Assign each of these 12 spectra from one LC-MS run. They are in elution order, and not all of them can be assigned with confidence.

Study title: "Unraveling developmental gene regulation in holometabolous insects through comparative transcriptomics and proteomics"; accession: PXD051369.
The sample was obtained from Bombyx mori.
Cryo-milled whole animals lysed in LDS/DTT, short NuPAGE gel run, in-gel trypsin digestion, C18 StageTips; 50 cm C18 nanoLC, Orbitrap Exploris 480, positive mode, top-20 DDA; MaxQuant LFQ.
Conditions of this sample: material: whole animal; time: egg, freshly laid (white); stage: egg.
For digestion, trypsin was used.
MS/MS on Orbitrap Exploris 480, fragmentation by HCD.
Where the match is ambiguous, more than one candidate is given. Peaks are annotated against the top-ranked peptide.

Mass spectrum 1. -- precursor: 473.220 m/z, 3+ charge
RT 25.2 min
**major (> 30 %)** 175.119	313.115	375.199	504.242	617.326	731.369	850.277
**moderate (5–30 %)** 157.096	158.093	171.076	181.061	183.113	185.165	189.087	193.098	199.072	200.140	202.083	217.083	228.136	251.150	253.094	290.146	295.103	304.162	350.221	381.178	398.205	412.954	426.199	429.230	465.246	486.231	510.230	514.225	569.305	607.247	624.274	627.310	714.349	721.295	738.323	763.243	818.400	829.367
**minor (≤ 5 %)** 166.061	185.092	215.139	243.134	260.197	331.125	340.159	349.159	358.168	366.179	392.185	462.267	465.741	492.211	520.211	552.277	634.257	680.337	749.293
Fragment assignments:
| m/z | ion |
|---|---|
| 175.119 | y1 |
| 510.230 | y3 |
| 624.274 | y4 |
| 738.323 | y5 |
| 350.221 | b3 |
| 465.246 | b4 |
| 552.277 | b5 |
| 680.337 | b6 |
| 158.093 | y1-NH3 |
| 607.247 | y4-NH3 |
| 721.295 | y5-NH3 |
| 185.165 | a2 |
Proposed peptide: VIHDSQNNYD(cam)R
Est. probability: 0.45

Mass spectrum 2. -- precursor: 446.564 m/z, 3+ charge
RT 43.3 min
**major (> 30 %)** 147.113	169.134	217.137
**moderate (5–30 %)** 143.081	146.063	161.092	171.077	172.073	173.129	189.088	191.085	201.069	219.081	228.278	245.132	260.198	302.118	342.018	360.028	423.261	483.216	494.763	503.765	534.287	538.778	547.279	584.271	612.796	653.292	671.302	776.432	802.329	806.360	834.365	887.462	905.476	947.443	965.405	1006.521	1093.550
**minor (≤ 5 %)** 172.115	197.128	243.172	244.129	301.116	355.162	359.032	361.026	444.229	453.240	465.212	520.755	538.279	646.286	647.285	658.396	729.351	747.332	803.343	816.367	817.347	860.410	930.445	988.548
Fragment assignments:
| m/z | ion |
|---|---|
| 147.113 | y1 |
| 260.198 | y2 |
| 423.261 | y3 |
| 776.432 | y6 |
| 905.476 | y7 |
| 453.240 | y7++ |
| 1006.521 | y8 |
| 503.765 | y8++ |
| 1093.550 | y9 |
| 547.279 | y9++ |
| 612.796 | y10++ |
| 245.132 | b2 |
| 243.172 | y2-NH3 |
| 534.287 | y4-NH3 |
| 887.462 | y7-H2O |
| 494.763 | y8-H2O++ |
| 538.279 | y9-H2O++ |
| 217.137 | a2 |
| 161.092 | int(ST-CO) |
| 171.077 | int(ST-H2O) |
| 189.088 | int(ST) |
| 191.085 | int(MS-CO) |
| 201.069 | int(MS-H2O) |
| 219.081 | int(MS) |
| 355.162 | int(ED(-h2o)K) |
| 538.778 | y9-H2O++ M+1 |
Proposed peptide: IMSTED(-h2o)KQYLK
Est. probability: 0.85

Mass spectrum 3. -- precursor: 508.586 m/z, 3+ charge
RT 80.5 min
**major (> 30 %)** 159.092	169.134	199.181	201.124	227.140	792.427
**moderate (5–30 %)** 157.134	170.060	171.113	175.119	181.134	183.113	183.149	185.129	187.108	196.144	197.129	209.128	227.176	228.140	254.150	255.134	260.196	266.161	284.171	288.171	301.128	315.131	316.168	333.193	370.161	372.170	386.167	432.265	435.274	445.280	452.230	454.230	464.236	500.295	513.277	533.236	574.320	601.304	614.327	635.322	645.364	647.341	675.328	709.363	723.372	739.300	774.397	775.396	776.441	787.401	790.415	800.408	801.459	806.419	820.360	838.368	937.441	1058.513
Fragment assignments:
| m/z | ion |
|---|---|
| 333.193 | y2 |
| 432.265 | y3 |
| 790.415 | y7 |
| 464.236 | y8++ |
| 635.322 | y11++ |
| 255.134 | b2 |
| 370.161 | b3 |
| 316.168 | y2-NH3 |
| 227.140 | a2 |
| 159.092 | imm(W) |
Proposed peptide: (+26)-EVDINHGDSVVWK
Est. probability: 0.55

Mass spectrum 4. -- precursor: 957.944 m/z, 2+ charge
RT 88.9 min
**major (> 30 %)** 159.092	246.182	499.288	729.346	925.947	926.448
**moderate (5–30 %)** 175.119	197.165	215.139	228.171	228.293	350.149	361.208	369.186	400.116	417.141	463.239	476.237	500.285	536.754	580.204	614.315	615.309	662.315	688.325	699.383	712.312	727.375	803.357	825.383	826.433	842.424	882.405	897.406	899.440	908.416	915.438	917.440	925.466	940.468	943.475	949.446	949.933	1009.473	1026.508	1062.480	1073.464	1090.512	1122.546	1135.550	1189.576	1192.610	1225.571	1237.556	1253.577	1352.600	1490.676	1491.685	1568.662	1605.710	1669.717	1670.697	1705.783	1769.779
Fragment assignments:
| m/z | ion |
|---|---|
| 246.182 | y2 |
| 361.208 | y3 |
| 476.237 | y4 |
| 662.315 | y5 |
| 825.383 | y6 |
| 688.325 | b6 |
| 1090.512 | b9 |
| 1253.577 | b10 |
| 1669.717 | b13 |
| 228.171 | y2-H2O |
| 1769.779 | y14-NH3 |
| 1073.464 | b9-NH3 |
| 536.754 | b9-H2O++ |
| 949.446 | p-NH3++ |
| 417.141 | int(WDD) |
| 580.204 | int(YWDD) |
| 159.092 | imm(W) |
Proposed peptide: KITDDDLTM(cam)YWDDVK
Est. probability: 0.20
Alternatives: K(cam)ITDDDLTMYWDDVK (0.15)

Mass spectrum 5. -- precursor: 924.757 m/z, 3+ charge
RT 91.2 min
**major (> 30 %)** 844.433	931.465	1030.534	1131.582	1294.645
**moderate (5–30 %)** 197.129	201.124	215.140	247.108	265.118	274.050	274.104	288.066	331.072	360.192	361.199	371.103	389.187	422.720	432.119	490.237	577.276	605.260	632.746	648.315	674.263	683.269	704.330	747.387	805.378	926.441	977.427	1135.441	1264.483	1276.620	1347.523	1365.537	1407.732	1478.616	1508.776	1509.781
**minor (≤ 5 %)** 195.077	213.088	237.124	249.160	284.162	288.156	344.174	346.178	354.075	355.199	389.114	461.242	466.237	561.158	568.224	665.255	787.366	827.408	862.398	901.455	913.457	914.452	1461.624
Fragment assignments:
| m/z | ion |
|---|---|
| 361.199 | y2 |
| 490.237 | y3 |
| 577.276 | y4 |
| 648.315 | y5 |
| 747.387 | y6 |
| 844.433 | y7 |
| 422.720 | y7++ |
| 931.465 | y8 |
| 466.237 | y8++ |
| 1030.534 | y9 |
| 1131.582 | y10 |
| 1294.645 | y11 |
| 1407.732 | y12 |
| 1508.776 | y13 |
| 1135.441 | b10 |
| 568.224 | b10++ |
| 1264.483 | b11 |
| 632.746 | b11++ |
| 1365.537 | b12 |
| 683.269 | b12++ |
| 1478.616 | b13 |
| 344.174 | y2-NH3 |
| 827.408 | y7-NH3 |
| 913.457 | y8-H2O |
| 1347.523 | b12-H2O |
| 674.263 | b12-H2O++ |
| 197.129 | int(PV) |
| 201.124 | int(VT) |
| 215.140 | int(TL) |
| 237.124 | int(YT-CO) |
| 247.108 | int(YT-H2O) |
| 265.118 | int(YT) |
| 274.104 | int(TGD) |
| 284.162 | int(VSP) |
| 288.156 | int(TVS) |
| 355.199 | int(SPVA) |
| 1509.781 | y13 M+1 |
Proposed peptide: KM(ox)ETD(-h2o)VTGDC(cam)ETLYTVSPVASEWR
Est. probability: 0.25
Alternatives: KM(ox)ETDVTGD(-h2o)C(cam)ETLYTVSPVASEWR (0.20); KM(ox)ETDVT(-h2o)GDC(cam)ETLYTVSPVASEWR (0.15); KM(ox)ET(-h2o)DVTGDC(cam)ETLYTVSPVASEWR (0.15)

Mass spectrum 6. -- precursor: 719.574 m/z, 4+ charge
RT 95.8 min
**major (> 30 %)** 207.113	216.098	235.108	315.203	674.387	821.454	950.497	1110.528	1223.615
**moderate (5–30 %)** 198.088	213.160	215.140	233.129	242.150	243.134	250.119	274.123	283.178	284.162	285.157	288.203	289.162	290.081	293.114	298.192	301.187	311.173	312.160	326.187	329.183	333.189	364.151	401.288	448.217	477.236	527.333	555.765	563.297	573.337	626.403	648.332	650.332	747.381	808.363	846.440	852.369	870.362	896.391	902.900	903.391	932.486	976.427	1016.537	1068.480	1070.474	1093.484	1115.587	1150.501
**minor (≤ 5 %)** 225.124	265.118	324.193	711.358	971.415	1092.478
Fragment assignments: nothing assigned
Proposed peptide: unidentified

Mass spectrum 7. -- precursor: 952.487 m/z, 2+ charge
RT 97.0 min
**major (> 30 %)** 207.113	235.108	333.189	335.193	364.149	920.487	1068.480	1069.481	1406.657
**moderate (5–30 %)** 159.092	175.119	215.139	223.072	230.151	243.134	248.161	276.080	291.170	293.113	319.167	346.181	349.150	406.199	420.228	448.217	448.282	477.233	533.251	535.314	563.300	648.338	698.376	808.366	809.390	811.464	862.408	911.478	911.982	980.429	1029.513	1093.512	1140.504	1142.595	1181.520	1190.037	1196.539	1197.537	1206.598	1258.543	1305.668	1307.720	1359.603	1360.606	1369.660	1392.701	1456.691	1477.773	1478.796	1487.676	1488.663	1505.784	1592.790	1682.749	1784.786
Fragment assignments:
| m/z | ion |
|---|---|
| 248.161 | y2 |
| 335.193 | y3 |
| 448.282 | y4 |
| 535.314 | y5 |
| 698.376 | y6 |
| 811.464 | y7 |
| 1307.720 | y12 |
| 223.072 | b2 |
| 980.429 | b9 |
| 1093.512 | b10 |
| 1206.598 | b11 |
| 1369.660 | b12 |
| 1456.691 | b13 |
| 230.151 | y2-H2O |
| 533.251 | b5-CH4SO |
| 1029.513 | b10-CH4SO |
| 1142.595 | b11-CH4SO |
| 1305.668 | b12-CH4SO |
| 1392.701 | b13-CH4SO |
| 1505.784 | b14-CH4SO |
| 920.487 | p-CH4SO++ |
Proposed peptide: AEAM(ox)RPAQSILYSLSTK plus a sodium ion in place of a proton (+21.982 Da), site not determined
Est. probability: 0.90

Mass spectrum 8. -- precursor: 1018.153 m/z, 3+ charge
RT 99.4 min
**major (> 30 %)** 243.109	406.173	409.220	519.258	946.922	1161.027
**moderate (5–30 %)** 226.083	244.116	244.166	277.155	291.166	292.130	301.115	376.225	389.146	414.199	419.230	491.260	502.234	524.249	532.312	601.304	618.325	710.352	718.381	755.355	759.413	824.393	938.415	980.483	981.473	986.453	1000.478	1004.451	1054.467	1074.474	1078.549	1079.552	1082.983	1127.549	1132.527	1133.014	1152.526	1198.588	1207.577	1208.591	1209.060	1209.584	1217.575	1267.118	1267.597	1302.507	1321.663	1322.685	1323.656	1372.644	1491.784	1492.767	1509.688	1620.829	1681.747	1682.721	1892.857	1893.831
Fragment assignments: nothing assigned
Proposed peptide: no reliable match

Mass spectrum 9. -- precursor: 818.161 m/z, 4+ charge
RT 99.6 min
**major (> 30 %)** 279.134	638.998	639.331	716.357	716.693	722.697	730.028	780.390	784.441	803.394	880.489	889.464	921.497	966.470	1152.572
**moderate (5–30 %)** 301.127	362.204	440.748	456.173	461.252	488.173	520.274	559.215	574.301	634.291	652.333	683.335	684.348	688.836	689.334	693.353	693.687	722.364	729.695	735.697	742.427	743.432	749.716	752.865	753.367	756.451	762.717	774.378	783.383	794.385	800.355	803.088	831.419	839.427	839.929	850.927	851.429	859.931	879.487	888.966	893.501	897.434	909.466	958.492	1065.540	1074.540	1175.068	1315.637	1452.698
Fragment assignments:
| m/z | ion |
|---|---|
| 362.204 | y3 |
| 520.274 | y5 |
| 683.335 | y6 |
| 780.390 | y7 |
| 966.470 | y8 |
| 1065.540 | y9 |
| 1152.572 | y10 |
| 1315.637 | y11 |
| 1452.698 | y12 |
| 1175.068 | y20++ |
| 574.301 | b4 |
| 784.441 | b6 |
| 921.497 | b7 |
| 461.252 | b7++ |
| 688.836 | b11++ |
| 752.865 | b12++ |
| 803.394 | b13++ |
| 859.931 | b14++ |
| 909.466 | b15++ |
| 652.333 | b16+++ |
| 735.697 | b18+++ |
| 794.385 | b13-H2O++ |
| 850.927 | b14-H2O++ |
| 893.501 | a7 |
| 456.173 | int(PDQD) |
| 689.334 | b11++ M+1 |
| 753.367 | b12++ M+1 |
| 851.429 | b14-H2O++ M+1 |
Proposed peptide: (ac)-FRVEPLHPDQDQTLVHYSVWPYSASQK
Est. probability: 0.55

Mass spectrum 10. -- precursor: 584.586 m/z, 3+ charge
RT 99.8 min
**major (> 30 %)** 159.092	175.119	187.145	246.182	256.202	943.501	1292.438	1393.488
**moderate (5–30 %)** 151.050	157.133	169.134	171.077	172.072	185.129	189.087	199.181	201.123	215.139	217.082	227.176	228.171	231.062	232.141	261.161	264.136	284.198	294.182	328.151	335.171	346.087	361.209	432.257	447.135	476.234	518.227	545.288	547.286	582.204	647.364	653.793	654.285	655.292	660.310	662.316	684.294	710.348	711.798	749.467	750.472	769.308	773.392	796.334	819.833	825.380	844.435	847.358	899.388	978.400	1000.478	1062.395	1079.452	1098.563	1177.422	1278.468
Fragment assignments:
| m/z | ion |
|---|---|
| 246.182 | y2 |
| 361.209 | y3 |
| 684.294 | y5 |
| 847.358 | y6 |
| 978.400 | y7 |
| 1079.452 | y8 |
| 654.285 | y10++ |
| 711.798 | y11++ |
| 769.308 | y12++ |
| 819.833 | y13++ |
| 215.139 | b2 |
| 228.171 | y2-H2O |
| 655.292 | b6-H2O |
| 187.145 | a2 |
| 346.087 | int(DDD) |
| 447.135 | int(TDDD) |
| 159.092 | imm(W) |
Proposed peptide: ITDDDLTMYWDDVK + a sodium ion in place of a proton (+21.982 Da) (site open)
Est. probability: 0.90

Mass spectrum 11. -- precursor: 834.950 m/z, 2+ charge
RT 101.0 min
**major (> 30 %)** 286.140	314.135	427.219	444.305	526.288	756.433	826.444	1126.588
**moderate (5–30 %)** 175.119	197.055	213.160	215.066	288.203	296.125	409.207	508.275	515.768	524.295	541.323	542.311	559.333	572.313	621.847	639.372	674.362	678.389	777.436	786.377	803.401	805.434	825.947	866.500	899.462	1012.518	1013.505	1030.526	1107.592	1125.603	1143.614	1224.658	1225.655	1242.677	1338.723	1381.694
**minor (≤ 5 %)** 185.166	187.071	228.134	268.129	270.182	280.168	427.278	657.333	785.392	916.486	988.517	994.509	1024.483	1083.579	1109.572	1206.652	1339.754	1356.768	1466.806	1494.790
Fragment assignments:
| m/z | ion |
|---|---|
| 175.119 | y1 |
| 288.203 | y2 |
| 444.305 | y3 |
| 559.333 | y4 |
| 674.362 | y5 |
| 803.401 | y6 |
| 916.486 | y7 |
| 1030.526 | y8 |
| 515.768 | y8++ |
| 1143.614 | y9 |
| 572.313 | y9++ |
| 1242.677 | y10 |
| 621.847 | y10++ |
| 678.389 | y11++ |
| 756.433 | y13++ |
| 215.066 | b2 |
| 314.135 | b3 |
| 427.219 | b4 |
| 526.288 | b5 |
| 639.372 | b6 |
| 866.500 | b8 |
| 1381.694 | b12 |
| 1494.790 | b13 |
| 427.278 | y3-NH3 |
| 541.323 | y4-H2O |
| 542.311 | y4-NH3 |
| 657.333 | y5-NH3 |
| 785.392 | y6-H2O |
| 786.377 | y6-NH3 |
| 899.462 | y7-NH3 |
| 1012.518 | y8-H2O |
| 1013.505 | y8-NH3 |
| 1125.603 | y9-H2O |
| 1126.588 | y9-NH3 |
| 1225.655 | y10-NH3 |
| 197.055 | b2-H2O |
| 296.125 | b3-H2O |
| 409.207 | b4-H2O |
| 508.275 | b5-H2O |
| 187.071 | a2 |
| 286.140 | a3 |
| 825.947 | p-H2O++ |
| 826.444 | p-NH3++ |
| 185.166 | int(VL-CO) |
| 213.160 | int(VL) |
| 228.134 | int(IN) |
| 270.182 | int(GVL) |
Proposed peptide: (ac)-DGVLVINIEDDRIR
Est. probability: 0.85

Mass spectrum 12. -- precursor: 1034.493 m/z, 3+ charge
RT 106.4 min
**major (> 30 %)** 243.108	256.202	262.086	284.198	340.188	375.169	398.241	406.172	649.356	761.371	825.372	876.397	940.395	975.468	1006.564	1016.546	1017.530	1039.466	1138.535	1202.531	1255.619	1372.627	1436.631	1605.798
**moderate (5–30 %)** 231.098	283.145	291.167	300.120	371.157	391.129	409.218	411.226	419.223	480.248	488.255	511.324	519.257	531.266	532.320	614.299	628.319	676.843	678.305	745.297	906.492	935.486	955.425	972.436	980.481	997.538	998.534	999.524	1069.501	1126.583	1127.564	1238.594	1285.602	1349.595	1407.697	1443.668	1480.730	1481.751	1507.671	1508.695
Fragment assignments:
| m/z | ion |
|---|---|
| 531.266 | y4 |
| 678.305 | y5 |
| 825.372 | y6 |
| 940.395 | y7 |
| 1039.466 | y8 |
| 1202.531 | y9 |
| 1349.595 | y10 |
| 1436.631 | y11 |
| 1507.671 | y12 |
| 284.198 | b2 |
| 398.241 | b3 |
| 511.324 | b4 |
| 997.538 | b8 |
| 1126.583 | b9 |
| 1255.619 | b10 |
| 628.319 | b10++ |
| 676.843 | b11++ |
| 614.299 | y5-CH4SO |
| 761.371 | y6-CH4SO |
| 876.397 | y7-CH4SO |
| 975.468 | y8-CH4SO |
| 1138.535 | y9-CH4SO |
| 1285.602 | y10-CH4SO |
| 1372.627 | y11-CH4SO |
| 1443.668 | y12-CH4SO |
| 1238.594 | b10-NH3 |
| 256.202 | a2 |
| 340.188 | int(EPL) |
| 411.226 | int(PLEA) |
| 998.534 | b8 M+1 |
Proposed peptide: (cam)-LLNIKNDEEEPLEASFYVDFM(ox)NNQR
Est. probability: 0.65